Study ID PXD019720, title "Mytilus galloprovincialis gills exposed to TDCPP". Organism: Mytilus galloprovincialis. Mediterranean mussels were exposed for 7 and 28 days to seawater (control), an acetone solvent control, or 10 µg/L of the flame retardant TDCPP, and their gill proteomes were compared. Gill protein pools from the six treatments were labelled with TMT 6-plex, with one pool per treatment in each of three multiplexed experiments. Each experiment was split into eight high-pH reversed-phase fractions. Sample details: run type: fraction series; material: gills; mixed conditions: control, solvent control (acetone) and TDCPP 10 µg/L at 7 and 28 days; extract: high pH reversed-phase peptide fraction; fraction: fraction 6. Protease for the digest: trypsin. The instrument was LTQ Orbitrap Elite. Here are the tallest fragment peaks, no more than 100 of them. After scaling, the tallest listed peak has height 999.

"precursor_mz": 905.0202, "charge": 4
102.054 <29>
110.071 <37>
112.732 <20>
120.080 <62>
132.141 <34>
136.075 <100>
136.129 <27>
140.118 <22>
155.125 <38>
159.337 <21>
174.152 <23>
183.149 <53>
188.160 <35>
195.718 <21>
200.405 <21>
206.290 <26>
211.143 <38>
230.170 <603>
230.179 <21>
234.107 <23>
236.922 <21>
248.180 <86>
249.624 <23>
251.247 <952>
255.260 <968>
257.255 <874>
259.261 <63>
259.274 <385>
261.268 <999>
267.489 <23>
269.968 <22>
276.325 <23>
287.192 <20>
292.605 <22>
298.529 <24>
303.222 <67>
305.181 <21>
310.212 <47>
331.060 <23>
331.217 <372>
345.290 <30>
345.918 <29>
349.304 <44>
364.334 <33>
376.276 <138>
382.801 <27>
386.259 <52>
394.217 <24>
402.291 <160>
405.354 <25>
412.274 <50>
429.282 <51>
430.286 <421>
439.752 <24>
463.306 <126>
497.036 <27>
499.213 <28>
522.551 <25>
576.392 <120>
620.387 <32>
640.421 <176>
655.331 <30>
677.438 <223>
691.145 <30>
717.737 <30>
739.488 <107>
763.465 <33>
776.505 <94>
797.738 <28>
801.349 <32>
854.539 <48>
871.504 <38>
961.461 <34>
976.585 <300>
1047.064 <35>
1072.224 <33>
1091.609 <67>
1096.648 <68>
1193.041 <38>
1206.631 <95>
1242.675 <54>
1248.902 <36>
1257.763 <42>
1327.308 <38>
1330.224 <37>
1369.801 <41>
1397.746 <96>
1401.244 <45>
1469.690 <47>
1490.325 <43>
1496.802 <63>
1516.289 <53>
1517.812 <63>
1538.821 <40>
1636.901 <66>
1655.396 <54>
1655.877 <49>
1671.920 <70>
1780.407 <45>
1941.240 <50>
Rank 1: (tmt)-TVPLVNTVK(tmt)DWDVQK(tmt)DDAEVTLSK(tmt) - 0.99
Mass error: -0.5 ppm
Matched intensity: 31%
Backbone bonds with an ion: 13 of 23
Ion assignments:
  230.170 whole tag
  430.286 b2+
  331.217 b1+
  976.585 y7+
  677.438 y4+
  640.421 b4+
  402.291 a2+
  376.276 y1+
  463.306 y2+
  576.392 y3+
  739.488 b5+
  1206.631 y9+
  776.505 y5+
  1091.609 y8+
  303.222 a1+
  412.274 b2-H2O+
  310.212 int. VPL
  763.465 b10++
  102.054 imm. E